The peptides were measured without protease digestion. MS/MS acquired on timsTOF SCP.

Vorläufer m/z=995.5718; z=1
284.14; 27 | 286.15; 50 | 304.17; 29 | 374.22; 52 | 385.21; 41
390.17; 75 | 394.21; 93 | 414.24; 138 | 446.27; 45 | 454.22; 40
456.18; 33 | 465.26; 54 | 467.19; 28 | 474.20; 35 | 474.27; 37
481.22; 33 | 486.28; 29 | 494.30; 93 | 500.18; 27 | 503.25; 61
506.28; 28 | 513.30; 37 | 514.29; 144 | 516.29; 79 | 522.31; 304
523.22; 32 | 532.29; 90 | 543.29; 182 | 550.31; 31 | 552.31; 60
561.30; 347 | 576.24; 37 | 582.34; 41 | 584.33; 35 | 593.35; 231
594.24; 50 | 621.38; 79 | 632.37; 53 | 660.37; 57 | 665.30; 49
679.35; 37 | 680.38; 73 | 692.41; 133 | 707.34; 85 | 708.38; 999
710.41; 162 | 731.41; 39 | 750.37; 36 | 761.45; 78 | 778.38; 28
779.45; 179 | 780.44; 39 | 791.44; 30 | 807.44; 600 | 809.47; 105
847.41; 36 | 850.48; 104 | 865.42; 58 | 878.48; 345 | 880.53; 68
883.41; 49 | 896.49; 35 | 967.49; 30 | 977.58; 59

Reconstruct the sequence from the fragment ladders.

Neutral precursor mass: 994.565 Da, from m/z 995.5718 at charge 1+.

For the b series, read from the N-terminus and start from a proton (1.007):
b 286.15: +285.14 = possibly E + R, or V + W
b 414.24: +128.09 = K
b 561.30: +147.06 = F
b 708.38: +147.08 = F
b 807.44: +99.06 = V
b 878.48: +71.04 = A
Interval from the last b ion to the full peptide (MH+ less H2O): 99.08 = V

Combined: [285.14]KFFVAV. These steps give only the mass of each gap.

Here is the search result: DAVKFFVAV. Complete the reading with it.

285.14 = DAV (calculated 285.132)
The whole peptide comes to 994.549 Da, against 994.565 measured.

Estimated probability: 0.99
Peak annotations: 582.34 (y5), 710.41 (y6), 880.53 (y8), 286.15 (b3), 414.24 (b4), 561.30 (b5), 708.38 (b6), 807.44 (b7), 878.48 (b8), 543.29 (b5-18), 680.38 (a6), 779.45 (a7), 850.48 (a8), 977.58 (parent-18), 394.21 (internal FFV), 446.27 (internal AVKF), 465.26 (internal FFVA), 522.31 (internal VKFF)
Probable co-eluting peptide: IPYEGFASL/1 at m/z 996.51, with 503.25 (b4), 707.34 (b6), 778.38 (b7), 865.42 (b8), 883.41 (y8)